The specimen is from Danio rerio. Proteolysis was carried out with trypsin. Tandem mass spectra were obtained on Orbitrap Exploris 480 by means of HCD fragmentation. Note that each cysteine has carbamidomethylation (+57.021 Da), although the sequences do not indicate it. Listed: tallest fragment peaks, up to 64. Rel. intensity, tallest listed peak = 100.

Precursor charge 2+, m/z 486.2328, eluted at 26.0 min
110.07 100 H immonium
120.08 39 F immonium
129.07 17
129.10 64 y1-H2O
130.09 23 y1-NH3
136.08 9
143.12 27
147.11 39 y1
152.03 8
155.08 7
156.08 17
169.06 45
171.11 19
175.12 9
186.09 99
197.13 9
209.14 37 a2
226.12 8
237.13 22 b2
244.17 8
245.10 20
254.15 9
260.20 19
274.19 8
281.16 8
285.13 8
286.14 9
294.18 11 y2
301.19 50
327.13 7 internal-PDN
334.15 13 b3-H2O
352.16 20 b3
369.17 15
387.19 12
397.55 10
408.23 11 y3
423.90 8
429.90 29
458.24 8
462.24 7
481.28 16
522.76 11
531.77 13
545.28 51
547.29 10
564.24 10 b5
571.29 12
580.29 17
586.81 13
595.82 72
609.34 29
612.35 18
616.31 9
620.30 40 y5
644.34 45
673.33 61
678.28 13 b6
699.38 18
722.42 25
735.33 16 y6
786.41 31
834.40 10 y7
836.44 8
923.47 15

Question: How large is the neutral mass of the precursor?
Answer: Take the m/z, subtract 1.00728, multiply what remains by 2, and you get 970.451 Da.

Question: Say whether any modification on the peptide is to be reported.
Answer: None.

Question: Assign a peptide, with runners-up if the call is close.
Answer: HVDPDNFK
Probability: 99%
Next best: n/a

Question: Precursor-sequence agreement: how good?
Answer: We calculate m/z 486.2327, so the error is +0.2 ppm.

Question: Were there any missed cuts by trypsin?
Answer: None.